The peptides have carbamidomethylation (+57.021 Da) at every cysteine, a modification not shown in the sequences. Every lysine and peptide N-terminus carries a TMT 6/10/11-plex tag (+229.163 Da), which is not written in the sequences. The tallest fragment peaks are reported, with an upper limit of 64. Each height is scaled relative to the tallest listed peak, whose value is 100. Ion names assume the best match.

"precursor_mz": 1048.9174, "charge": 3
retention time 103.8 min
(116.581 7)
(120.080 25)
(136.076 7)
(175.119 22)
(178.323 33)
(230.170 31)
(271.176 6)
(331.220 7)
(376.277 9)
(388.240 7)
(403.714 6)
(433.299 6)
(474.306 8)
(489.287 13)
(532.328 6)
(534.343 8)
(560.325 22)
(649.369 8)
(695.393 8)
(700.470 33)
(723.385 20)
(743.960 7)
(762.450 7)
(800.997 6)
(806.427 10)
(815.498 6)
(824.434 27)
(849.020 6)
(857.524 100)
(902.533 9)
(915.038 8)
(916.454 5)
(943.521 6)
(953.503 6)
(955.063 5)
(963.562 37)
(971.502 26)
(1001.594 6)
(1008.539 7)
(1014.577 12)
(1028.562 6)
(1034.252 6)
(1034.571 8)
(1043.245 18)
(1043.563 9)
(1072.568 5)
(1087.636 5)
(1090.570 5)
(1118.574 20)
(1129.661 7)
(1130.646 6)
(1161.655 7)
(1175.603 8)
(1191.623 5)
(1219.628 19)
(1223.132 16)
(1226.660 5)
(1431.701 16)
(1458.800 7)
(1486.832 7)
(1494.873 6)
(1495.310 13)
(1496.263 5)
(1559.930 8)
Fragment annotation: y1 +R 175.119, y4 +SVL 474.306, y6 +LI 700.470, y7 +D 815.498, y8 +S 902.533, y9 +V 1001.594, y10 +Q 1129.661, y11++ +K 743.960, y13++ +NI 857.524, y14++ +N(deam) 915.038, y15++ +P 963.562, y17++ +FT 1087.636, b1 +T 331.220, b2 +G 388.240, b3 +T 489.287, b4 +A 560.325, b5 +Y 723.385, b6 +T 824.434, b7 +F 971.502, b8 +F 1118.574, b9 +T 1219.628, b11 +PN(deam) 1431.701, b14++ +NIK 1008.539, b15++ +Q 1072.568, b18++ +VSD 1223.132, y2-NH3 271.176, y13-NH3++ 849.020, y15-NH3++ 955.063, b6-H2O 806.427, b7-H2O 953.503, a4 532.328, a5 695.393, a8 1090.570, a9 1191.623, precursor-NH3+++ 1043.245, Imm-F 120.080, Imm-Y 136.076, cleaved tag 230.170
Candidates:
  TGTAYTFFTPN(deam)NIKQVSDLISVLR [90%]
  TGTAYTFFTPNN(deam)IKQVSDLISVLR [5%]
Chemical formula: C138[13C]8H232N32[15N]2O42
Mass error: +1.0 ppm
Intensity explained: 73%
Cleavages seen: 19 of 23
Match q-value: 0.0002
Taxon: Homo sapiens
Neutral mass: 3143.730 Da
Stretches of unproven order: N12-I13, S21-L23

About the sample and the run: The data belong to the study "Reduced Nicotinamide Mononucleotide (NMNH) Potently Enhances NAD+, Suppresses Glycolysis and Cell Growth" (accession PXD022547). Taxon: Homo sapiens. Sample details: material: cultured cells. The enzyme used for digestion was trypsin. Spectra from Orbitrap Fusion Lumos, fragmentation method HCD.